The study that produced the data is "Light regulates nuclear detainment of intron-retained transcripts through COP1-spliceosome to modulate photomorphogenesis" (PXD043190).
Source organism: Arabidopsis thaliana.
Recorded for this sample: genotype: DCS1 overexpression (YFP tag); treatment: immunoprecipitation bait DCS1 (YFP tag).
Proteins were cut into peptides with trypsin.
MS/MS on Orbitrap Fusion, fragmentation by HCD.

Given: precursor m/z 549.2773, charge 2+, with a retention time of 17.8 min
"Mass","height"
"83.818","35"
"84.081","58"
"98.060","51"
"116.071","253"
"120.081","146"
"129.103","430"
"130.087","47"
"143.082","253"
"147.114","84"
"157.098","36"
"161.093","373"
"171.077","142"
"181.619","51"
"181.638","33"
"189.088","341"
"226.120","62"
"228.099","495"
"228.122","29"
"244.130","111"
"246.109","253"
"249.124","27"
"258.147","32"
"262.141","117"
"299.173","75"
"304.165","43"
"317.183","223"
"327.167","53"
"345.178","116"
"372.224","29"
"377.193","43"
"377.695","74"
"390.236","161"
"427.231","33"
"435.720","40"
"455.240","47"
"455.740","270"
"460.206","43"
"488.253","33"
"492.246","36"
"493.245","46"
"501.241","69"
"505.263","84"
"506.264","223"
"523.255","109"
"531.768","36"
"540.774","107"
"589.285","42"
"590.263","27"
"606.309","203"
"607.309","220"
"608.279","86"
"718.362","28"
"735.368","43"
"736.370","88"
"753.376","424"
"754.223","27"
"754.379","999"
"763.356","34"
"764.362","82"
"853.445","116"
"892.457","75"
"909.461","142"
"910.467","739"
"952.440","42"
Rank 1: STGVFTDKDK (very high, 99%)
Monoisotopic mass: 1096.5401 Da; Explained intensity: 50%; Cleavages seen: 8 of 9; Neutral mass: 1096.540 Da; Peptide ends: one end was not made by the enzyme
Peak identities: immonium K-NH3 at 84.081, immonium F at 120.081, y1-H2O at 129.103, y1-NH3 at 130.087, y1 at 147.114, GV internal at 157.098, a2 at 161.093, b2-H2O at 171.077, b2 at 189.088, b3-H2O at 228.099, y2-H2O at 244.130, b3 at 246.109, FT internal at 249.124, TGV internal at 258.147, y2 at 262.141, GVF internal at 304.165, a4 at 317.183, b4-H2O at 327.167, b4 at 345.178, y3-H2O at 372.224, y6²⁺ at 377.193, y3 at 390.236, y8²⁺ at 455.240, TDKD internal at 460.206, b5 at 492.246, y4 at 505.263, y5-NH3 at 589.285, y5 at 606.309, y6-H2O at 735.368, y6 at 753.376, y8 at 909.461